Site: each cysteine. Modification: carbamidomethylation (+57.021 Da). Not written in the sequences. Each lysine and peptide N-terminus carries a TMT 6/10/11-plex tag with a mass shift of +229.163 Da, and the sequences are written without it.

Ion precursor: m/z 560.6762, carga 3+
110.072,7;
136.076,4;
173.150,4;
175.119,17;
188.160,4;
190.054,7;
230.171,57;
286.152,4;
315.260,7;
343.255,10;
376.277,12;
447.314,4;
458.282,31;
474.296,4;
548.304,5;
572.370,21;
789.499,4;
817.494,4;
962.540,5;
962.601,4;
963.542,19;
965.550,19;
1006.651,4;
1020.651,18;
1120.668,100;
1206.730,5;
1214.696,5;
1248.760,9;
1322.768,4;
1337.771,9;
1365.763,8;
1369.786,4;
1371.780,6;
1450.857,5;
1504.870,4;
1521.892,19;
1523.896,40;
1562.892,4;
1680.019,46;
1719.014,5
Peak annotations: 376.277 y1, 1006.651 y4, 1206.730 y6, 1337.771 y7, 343.255 b1, 474.296 b2, 315.260 a1, 1680.019 parent, 230.171 tag ion
ID: LMAECLKK
Match probability: 90%
Could also be: none found
PTMs: only the fixed ones
Theoretical neutral mass: 1679.0083 Da
Precursor mass error: -0.9 ppm
Share of listed intensity explained: 28%
Source protein: Serine/threonine-protein kinase B-raf (BRAF, P15056)
Protein positions: 692-699
Neutral mass: 1679.007 Da

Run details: The sample comes from Homo sapiens. Sample conditions: strain: iPSC line with NKX2-1 GFP and SFTPC tdTomato reporters; material: iPSC-derived alveolar epithelial type 2 cells; genotype: doxycycline-inducible KRAS G12D in AAVS1; extract: whole proteome; tmt mix: doxycycline vs vehicle. The peptides come from proteins digested with trypsin. Instrument of acquisition: Q Exactive HF-X. Fragment m/z values are singly charged equivalents where a charge could be assigned, and as recorded otherwise.